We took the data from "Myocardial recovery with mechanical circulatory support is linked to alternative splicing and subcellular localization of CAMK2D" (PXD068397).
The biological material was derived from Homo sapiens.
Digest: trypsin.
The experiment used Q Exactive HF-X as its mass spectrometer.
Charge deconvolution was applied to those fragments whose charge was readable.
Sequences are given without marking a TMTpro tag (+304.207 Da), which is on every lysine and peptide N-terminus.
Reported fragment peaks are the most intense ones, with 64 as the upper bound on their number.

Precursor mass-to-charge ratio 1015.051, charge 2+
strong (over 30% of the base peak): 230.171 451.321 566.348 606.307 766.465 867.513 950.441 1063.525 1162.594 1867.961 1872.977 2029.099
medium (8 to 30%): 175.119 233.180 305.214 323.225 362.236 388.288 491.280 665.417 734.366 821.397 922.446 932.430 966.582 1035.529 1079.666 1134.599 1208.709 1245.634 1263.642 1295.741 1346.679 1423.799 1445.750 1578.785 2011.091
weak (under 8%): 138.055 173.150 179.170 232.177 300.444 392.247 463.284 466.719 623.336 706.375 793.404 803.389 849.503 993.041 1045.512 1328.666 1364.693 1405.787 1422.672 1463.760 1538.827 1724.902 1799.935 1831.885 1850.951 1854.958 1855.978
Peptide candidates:
- GEDQSELVTTVDK	confident
Modifications: only the fixed ones
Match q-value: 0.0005
Residues whose order the peaks leave open: none
Marked peaks: 305.214 [whole tag] | 362.236 [b(1)] | 451.321 [y(1)] | 463.284 [a(2)] | 491.280 [b(2)] | 566.348 [y(2)] | 606.307 [b(3)] | 665.417 [y(3)] | 706.375 [a(4)] | 734.366 [b(4)] | 766.465 [y(4)] | 793.404 [a(5)] | 803.389 [b(5)-H2O] | 821.397 [b(5)] | 849.503 [y(5)-H2O] | 867.513 [y(5)] | 922.446 [a(6)] | 932.430 [b(6)-H2O] | 950.441 [b(6)] | 966.582 [y(6)] | 1035.529 [a(7)] | 1045.512 [b(7)-H2O] | 1063.525 [b(7)] | 1079.666 [y(7)] | 1134.599 [a(8)] | 1162.594 [b(8)] | 1208.709 [y(8)] | 1245.634 [b(9)-H2O] | 1263.642 [b(9)] | 1295.741 [y(9)] | 1346.679 [b(10)-H2O] | 1364.693 [b(10)] | 1405.787 [y(10)-H2O] | 1423.799 [y(10)] | 1445.750 [b(11)-H2O] | 1463.760 [b(11)] | 1538.827 [y(11)] | 1578.785 [b(12)] | 2029.099 [prec]